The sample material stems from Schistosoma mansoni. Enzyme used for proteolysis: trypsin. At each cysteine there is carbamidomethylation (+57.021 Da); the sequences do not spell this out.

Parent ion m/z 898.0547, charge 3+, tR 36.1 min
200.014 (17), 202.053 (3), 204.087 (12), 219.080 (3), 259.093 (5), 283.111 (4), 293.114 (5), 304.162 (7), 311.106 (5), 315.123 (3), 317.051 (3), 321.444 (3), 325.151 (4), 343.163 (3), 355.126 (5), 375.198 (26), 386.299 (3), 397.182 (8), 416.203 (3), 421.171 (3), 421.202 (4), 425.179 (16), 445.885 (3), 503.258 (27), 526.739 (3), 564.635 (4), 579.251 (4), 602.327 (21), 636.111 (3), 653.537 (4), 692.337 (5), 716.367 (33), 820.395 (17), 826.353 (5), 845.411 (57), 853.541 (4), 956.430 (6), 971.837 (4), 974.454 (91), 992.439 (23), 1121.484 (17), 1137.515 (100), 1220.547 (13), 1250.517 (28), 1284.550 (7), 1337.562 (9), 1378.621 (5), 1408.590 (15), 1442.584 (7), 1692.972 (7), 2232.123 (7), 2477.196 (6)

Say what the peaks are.
1137.515 → y9
974.454 → y8
845.411 → y7
716.367 → y6
1250.517 → b12
503.258 → y4
375.198 → y3
992.439 → b10
602.327 → y5
820.395 → b8
1121.484 → b11
425.179 → b4
1408.590 → b14
1220.547 → y10-64
204.087 → b4-18^2
1337.562 → b13
397.182 → a4
304.162 → y2
1284.550 → y10
259.093 → int(EE)
692.337 → b7
1378.621 → y12-64
311.106 → int(M(ox)Y)
293.114 → int(YE)
283.111 → int(M(ox)Y-28)
579.251 → b6
325.151 → int(ENV-18)
343.163 → int(ENV)
219.080 → int(AM(ox))

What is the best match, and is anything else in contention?
ATDHPGLQGDEESAM(ox)YEENVQAER
Chance of being right: 99%
Runners-up: none

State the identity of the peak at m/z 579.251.
The identity of the m/z 579.251 peak is b6: the first 6 residues (ATDHPG), charge 1+.

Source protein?
Putative talin (G4V654), residues 429 to 452 (shared; other genes: 2).

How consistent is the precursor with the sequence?
Against the calculated m/z of 898.0524, the error is +2.5 ppm.